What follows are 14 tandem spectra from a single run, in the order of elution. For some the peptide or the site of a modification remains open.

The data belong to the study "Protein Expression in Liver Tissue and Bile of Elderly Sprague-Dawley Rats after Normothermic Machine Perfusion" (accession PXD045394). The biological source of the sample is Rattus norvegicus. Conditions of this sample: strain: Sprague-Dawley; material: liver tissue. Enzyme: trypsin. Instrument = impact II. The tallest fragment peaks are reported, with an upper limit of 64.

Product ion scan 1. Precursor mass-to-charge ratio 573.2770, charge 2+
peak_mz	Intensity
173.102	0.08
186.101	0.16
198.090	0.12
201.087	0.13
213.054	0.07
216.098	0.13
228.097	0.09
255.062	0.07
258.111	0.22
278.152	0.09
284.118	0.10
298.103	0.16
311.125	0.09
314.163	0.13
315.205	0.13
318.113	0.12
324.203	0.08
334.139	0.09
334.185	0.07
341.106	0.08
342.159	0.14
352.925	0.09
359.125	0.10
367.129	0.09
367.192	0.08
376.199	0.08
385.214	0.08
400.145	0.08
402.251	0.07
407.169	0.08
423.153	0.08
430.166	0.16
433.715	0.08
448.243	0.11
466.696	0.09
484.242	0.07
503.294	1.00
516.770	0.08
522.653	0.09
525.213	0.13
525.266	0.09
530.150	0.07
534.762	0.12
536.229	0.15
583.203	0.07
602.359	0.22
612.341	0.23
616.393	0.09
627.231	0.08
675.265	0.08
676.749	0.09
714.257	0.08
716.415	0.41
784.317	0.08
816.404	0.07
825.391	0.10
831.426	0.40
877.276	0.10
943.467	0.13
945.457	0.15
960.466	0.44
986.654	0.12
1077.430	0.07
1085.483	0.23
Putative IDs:
- ANEDNVTQVR - very strong
Protein match: Catalase (Cat, P04762); Peptide ends: one end was not made by the enzyme
Fragment assignments:
298.103,b3-17
385.214,y3-17
402.251,y3
503.294,y4
602.359,y5
716.415,y6
831.426,y7
960.466,y8

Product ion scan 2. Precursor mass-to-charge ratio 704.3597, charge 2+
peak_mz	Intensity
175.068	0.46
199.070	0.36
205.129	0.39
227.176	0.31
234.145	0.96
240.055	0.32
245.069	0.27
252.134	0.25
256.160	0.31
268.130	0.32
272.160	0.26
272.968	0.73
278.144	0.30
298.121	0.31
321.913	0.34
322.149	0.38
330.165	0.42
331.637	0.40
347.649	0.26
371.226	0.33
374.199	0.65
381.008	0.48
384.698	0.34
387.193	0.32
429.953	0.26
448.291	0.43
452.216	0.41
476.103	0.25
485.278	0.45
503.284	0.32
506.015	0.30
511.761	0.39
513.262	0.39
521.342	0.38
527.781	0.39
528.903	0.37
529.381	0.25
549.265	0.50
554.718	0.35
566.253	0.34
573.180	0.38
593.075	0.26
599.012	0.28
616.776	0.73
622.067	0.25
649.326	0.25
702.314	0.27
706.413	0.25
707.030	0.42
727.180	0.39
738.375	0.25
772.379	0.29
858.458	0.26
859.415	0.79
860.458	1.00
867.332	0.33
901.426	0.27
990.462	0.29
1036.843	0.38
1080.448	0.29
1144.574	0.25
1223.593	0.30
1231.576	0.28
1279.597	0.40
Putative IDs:
- IASGRPYNPSMSK - weak
Fragment assignments:
234.145,y2
272.160,b3
452.216,y4
485.278,b5
513.262,b10-18^2
549.265,y5
1223.593,y11

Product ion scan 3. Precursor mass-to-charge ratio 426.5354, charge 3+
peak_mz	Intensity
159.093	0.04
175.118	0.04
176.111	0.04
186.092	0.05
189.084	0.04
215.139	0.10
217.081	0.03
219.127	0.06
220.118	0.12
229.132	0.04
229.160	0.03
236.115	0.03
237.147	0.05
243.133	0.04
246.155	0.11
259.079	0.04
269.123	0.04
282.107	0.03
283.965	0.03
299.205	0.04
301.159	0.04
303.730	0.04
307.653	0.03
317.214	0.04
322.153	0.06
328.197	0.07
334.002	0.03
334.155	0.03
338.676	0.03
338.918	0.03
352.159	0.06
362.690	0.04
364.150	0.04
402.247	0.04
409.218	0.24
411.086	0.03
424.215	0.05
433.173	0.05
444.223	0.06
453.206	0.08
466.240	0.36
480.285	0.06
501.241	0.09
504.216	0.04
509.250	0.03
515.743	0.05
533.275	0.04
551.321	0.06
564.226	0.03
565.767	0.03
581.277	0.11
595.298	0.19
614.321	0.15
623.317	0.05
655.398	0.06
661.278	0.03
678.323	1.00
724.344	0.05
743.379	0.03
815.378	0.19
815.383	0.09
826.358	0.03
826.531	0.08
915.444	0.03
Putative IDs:
- FTDVHPDYGAR - very strong
Protein match: Catalase (Cat, P04762); Peptide ends: one end was not made by the enzyme
Fragment assignments:
175.118,y1
229.132,y2-17
246.155,y2
352.159,int. DVH
364.150,b3
433.173,int. PDYG
453.206,int. TDVH
466.240,y4
565.767,y10^2
581.277,y5
678.323,y6
815.378,y7

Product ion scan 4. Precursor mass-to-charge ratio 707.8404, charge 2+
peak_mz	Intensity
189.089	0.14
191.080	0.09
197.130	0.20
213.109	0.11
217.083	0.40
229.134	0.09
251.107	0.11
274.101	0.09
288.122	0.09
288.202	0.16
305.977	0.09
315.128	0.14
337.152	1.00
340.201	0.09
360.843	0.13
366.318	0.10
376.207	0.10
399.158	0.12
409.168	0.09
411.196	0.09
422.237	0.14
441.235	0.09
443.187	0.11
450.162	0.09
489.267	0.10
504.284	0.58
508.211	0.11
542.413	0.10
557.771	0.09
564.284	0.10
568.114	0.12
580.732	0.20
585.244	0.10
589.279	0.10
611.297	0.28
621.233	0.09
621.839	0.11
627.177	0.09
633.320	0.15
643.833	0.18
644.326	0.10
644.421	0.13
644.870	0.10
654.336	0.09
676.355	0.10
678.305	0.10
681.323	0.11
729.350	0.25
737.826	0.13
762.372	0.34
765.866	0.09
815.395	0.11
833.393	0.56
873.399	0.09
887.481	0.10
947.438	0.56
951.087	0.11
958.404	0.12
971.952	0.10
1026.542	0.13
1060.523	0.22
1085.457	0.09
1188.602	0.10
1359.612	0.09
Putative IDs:
- EPQINAEESEIR - very strong
Protein match: Glycerol kinase (Gk, Q63060); Peptide ends: one end was not made by the enzyme
Fragment assignments:
288.202,y2
315.128,int. NAE
337.152,b3-18
504.284,y4
564.284,b5-18
633.320,y5
762.372,y6
815.395,y7-18
833.393,y7
947.438,y8
1060.523,y9
1188.602,y10

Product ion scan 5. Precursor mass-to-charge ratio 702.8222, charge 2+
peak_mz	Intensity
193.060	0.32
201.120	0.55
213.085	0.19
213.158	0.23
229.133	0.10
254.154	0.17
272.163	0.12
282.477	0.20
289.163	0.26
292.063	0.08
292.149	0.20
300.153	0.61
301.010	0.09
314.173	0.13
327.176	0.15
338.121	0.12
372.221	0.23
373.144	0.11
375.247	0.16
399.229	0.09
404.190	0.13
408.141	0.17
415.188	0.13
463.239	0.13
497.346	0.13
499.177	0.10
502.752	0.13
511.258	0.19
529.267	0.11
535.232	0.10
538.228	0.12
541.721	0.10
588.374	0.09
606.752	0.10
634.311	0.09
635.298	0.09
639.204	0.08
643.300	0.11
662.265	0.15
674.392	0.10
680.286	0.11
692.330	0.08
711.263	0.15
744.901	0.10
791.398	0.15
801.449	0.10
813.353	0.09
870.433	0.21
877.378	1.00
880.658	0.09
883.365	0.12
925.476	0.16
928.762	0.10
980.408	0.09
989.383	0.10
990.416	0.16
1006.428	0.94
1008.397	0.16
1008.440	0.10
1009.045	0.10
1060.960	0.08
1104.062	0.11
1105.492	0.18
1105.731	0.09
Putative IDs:
- ADIVEN(+0.98)QVMDNR - strong
Fragment assignments:
272.163,a3
289.163,y2
300.153,b3
399.229,b4
404.190,y3
535.232,y4
643.300,b6
870.433,b8
877.378,y7
989.383,y8-17
1006.428,y8
1105.492,y9

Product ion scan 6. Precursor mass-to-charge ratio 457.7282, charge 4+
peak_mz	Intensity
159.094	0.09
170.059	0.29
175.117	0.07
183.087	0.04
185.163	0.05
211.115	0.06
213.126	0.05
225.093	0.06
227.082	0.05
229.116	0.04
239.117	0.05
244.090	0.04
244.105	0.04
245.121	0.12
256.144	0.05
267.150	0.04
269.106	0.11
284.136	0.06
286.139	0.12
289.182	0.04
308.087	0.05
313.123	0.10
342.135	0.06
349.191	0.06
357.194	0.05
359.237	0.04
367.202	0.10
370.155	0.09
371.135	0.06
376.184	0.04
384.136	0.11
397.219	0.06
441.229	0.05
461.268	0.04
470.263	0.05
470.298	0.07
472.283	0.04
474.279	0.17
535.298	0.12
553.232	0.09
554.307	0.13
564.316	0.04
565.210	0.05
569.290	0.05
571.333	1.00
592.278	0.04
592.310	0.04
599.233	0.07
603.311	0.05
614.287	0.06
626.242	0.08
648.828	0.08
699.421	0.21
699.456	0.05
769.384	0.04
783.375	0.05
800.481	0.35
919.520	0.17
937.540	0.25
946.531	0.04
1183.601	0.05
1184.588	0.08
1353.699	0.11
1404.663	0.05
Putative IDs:
- GSWGSGLDMHTKPWIR - very strong
Peptide ends: one end was not made by the enzyme
Fragment assignments:
159.094,imm. W
175.117,y1
229.116,int. LD
244.105,int. WG
256.144,int. PW-28
269.106,int. MH
284.136,int. PW
286.139,int. GLD
370.155,b4-18
397.219,int. PWI
474.279,y3
554.307,y4-17
571.333,y4
592.310,y9^2
699.421,y5
800.481,y6
919.520,y7-18
937.540,y7
1183.601,y9
1353.699,y11

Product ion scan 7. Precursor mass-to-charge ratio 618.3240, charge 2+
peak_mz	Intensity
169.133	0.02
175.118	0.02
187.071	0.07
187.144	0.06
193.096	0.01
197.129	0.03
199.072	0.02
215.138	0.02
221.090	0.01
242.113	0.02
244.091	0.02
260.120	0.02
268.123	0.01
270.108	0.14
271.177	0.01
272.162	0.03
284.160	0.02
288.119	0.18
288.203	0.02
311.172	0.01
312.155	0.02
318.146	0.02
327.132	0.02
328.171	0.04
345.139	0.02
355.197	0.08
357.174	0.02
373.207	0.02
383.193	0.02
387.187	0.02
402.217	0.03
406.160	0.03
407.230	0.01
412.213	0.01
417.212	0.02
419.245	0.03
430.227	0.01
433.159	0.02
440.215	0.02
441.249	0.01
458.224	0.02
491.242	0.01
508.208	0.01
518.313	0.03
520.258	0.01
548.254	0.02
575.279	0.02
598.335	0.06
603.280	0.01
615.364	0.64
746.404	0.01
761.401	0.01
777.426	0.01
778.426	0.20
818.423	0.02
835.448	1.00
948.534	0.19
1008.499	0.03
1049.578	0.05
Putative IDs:
- ADTIGYPVMIR - very strong
Protein match: Carbamoyl-phosphate synthase [ammonia], mitochondrial (Cps1, P07756); Peptide ends: one end was not made by the enzyme
Fragment assignments:
169.133,int. PV-28
175.118,y1
187.071,b2
187.144,int. TI-28
193.096,int. GY-28
197.129,int. PV
215.138,int. TI
221.090,int. GY
270.108,b3-18
271.177,y2-17
272.162,int. TIG
288.119,b3
288.203,y2
318.146,int. GYP
328.171,int. PVM
383.193,b4-18
387.187,int. DTIG
402.217,y3-17
417.212,int. GYPV
419.245,y3
430.227,a5
440.215,b5-18
458.224,b5
518.313,y4
598.335,y5-17
603.280,b6-18
615.364,y5
761.401,y6-17
778.426,y6
818.423,y7-17
835.448,y7
948.534,y8
1049.578,y9

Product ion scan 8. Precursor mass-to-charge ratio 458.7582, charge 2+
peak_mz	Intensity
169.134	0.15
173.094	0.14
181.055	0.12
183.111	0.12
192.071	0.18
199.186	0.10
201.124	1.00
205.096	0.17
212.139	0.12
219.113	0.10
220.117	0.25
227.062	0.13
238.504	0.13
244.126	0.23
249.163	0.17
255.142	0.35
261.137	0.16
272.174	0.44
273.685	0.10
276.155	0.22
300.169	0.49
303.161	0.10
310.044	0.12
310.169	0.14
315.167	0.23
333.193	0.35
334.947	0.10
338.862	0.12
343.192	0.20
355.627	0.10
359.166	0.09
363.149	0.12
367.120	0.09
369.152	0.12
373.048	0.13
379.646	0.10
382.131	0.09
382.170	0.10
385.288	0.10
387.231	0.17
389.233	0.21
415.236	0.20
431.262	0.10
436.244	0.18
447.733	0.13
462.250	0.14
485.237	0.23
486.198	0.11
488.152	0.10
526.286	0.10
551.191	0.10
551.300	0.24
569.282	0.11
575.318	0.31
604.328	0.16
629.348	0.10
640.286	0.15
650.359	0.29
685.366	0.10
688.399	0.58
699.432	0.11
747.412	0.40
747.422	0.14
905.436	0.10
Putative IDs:
- DLIWLEK - moderate
Fragment assignments:
201.124,a2
276.155,y2
389.233,y3
575.318,y4
688.399,y5

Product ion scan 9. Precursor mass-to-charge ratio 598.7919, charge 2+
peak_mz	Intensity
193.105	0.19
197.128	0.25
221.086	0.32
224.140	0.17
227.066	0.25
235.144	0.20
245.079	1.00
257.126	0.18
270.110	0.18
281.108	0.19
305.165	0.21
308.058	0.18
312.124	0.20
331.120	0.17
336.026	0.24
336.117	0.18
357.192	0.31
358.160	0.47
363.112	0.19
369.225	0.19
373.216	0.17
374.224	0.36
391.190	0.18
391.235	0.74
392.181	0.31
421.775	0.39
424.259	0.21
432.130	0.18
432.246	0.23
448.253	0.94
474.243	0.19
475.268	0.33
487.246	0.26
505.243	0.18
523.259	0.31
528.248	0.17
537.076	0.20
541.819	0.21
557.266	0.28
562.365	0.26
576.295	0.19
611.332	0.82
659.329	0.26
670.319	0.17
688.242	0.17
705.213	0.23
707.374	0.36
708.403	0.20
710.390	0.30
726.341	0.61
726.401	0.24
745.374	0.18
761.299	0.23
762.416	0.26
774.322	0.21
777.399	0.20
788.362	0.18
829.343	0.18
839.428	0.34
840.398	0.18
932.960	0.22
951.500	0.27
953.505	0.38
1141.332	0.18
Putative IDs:
- EDILDYGPFK - very strong
Protein match: Dolichyl-diphosphooligosaccharide--protein glycosyltransferase subunit 1 (Rpn1, P07153); Peptide ends: one end was not made by the enzyme
Fragment assignments:
227.066,b2-18
245.079,b2
336.117,int. DYG
358.160,b3
391.235,y3
392.181,int. LDY
448.253,y4
726.341,y6
839.428,y7

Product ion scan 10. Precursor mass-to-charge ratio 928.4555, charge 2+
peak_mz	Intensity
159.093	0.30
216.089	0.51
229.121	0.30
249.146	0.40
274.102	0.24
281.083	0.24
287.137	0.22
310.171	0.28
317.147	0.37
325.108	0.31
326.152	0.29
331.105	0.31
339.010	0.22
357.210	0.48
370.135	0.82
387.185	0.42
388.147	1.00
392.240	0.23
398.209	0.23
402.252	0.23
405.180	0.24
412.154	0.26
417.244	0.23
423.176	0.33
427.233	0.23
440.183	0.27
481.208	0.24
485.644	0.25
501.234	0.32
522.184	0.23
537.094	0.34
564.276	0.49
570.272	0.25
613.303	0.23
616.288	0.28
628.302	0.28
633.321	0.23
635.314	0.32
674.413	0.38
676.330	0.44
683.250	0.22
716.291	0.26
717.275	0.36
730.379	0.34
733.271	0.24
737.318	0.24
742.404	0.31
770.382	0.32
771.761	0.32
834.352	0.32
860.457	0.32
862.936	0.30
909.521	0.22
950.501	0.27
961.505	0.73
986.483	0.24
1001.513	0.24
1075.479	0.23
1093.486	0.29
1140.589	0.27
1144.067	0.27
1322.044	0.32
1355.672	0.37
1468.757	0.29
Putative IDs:
- NGDTITNTMTLGDIVYK - weak
Fragment assignments:
310.171,y2
370.135,b4-18
388.147,b4
501.234,b5
862.936,y16-17^2
1140.589,y10
1355.672,y12
1468.757,y13

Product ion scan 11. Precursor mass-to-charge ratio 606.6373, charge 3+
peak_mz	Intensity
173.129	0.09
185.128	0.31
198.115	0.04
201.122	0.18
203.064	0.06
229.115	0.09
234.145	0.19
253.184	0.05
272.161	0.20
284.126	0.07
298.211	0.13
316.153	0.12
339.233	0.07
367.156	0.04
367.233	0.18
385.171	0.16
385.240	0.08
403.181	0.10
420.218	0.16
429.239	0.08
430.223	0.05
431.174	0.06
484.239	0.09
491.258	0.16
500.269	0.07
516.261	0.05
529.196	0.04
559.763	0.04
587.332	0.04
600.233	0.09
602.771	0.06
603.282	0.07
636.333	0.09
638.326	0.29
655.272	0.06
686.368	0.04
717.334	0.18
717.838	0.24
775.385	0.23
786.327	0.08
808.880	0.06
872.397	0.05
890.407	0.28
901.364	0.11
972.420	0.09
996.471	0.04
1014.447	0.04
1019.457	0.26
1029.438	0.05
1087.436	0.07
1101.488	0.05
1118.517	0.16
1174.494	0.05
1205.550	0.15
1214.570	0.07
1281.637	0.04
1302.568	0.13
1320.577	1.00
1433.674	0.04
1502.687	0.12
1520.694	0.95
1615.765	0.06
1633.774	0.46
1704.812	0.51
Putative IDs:
- IALSIDSVEDHFAWSK - very strong
Protein match: Peroxiredoxin-6 (Prdx6, O35244); Peptide ends: one end was not made by the enzyme
Fragment assignments:
173.129,int. LS-28
185.128,b2
201.122,int. LS
203.064,int. DS
229.115,int. ID
234.145,y2
272.161,int. ALS
298.211,b3
367.233,b4-18
385.240,b4
403.181,int. SIDS
420.218,y3
431.174,int. DSVE
491.258,y4
559.763,y9^2
603.282,y10^2
638.326,y5
717.334,y12^2
717.838,y12^2 isotope
775.385,y6
808.880,y14-17^2
872.397,y7-18
890.407,y7
1019.457,y8
1101.488,y9-17
1118.517,y9
1205.550,y10
1302.568,y11-18
1320.577,y11
1433.674,y12
1502.687,y13-18
1520.694,y13
1615.765,y14-18
1633.774,y14
1704.812,y15

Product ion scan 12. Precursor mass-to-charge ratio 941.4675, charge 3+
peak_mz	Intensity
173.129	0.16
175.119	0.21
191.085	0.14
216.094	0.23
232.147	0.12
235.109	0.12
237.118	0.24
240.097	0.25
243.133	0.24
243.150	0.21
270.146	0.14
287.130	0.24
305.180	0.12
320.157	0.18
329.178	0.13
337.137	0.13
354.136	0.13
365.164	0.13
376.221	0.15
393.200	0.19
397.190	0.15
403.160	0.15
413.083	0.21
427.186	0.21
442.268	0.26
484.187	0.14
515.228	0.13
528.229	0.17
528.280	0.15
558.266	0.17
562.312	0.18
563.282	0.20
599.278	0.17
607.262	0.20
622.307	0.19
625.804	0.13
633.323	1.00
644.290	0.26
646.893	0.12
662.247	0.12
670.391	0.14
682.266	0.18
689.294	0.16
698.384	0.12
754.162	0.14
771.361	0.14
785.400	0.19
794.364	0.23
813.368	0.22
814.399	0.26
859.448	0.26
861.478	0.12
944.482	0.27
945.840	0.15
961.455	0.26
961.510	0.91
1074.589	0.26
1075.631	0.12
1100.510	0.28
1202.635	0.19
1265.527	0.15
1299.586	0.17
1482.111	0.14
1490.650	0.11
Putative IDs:
- (+43.01)-FAAEHTIFASNTSSLQITNIANATTR - very weak
Fragment assignments:
175.119,y1
191.085,b1
442.268,int. SLQI
633.323,y6
944.482,y9-17
961.510,y9
1074.589,y10
1100.510,b10-18
1202.635,y11
1490.650,b14-17

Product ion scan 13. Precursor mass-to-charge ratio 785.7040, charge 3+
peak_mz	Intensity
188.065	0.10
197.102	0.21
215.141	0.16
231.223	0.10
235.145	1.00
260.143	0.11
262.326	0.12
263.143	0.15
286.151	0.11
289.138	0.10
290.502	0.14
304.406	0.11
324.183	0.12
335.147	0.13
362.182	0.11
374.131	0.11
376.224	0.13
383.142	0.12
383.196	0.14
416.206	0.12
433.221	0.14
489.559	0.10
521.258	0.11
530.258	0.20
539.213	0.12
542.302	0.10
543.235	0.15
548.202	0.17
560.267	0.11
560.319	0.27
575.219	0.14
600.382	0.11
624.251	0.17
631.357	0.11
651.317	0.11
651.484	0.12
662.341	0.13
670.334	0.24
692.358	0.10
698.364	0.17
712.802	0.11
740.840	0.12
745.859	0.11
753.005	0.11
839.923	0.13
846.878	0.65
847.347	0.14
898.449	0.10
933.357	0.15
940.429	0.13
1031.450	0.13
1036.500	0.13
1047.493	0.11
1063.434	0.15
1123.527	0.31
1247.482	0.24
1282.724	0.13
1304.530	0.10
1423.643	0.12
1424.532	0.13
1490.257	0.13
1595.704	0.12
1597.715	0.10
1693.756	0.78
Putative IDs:
- VYITWPN(+0.98)GHYSEFEANWLK - moderate
Fragment assignments:
235.145,a2
263.143,b2
376.224,b3
542.302,y4-18
560.319,y4
631.357,y5
740.840,y12^2
846.878,y14^2
1036.500,y8
1123.527,y9
1423.643,y11
1595.704,b13

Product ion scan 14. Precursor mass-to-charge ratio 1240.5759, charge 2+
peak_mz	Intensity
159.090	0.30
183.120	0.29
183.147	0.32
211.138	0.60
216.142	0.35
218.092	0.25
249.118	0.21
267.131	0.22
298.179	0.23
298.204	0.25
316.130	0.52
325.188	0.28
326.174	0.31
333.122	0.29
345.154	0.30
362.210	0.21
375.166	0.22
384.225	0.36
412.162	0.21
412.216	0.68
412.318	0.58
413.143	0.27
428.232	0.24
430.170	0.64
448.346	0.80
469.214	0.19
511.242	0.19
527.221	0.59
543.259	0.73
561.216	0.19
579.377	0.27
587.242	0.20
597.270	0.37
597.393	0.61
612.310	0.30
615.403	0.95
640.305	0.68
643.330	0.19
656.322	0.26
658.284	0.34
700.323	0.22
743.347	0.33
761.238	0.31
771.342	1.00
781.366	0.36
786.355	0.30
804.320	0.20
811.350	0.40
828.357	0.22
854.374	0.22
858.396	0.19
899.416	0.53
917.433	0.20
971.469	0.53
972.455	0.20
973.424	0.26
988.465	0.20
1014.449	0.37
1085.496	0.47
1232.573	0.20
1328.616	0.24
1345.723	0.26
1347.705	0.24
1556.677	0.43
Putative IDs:
- WENPLMGWASTADPLSNMVLTF - strong
Protein match: NADH dehydrogenase [ubiquinone] iron-sulfur protein 4, mitochondrial (Ndufs4, Q5XIF3); Peptide ends: one end was not made by the enzyme
Fragment assignments:
159.090,imm. W
249.118,y2-18
267.131,y2
316.130,b2
333.122,int. SNM
345.154,int. WAS
362.210,y3-18
412.162,b3-18
412.216,int. PLSN
413.143,b3-17
430.170,b3
527.221,b4
543.259,int. PLSNM
612.310,a5
640.305,b5
656.322,int. PLMGWA
743.347,a6
771.342,b6
811.350,b7-17
828.357,b7
1014.449,b8
1085.496,b9
1556.677,b14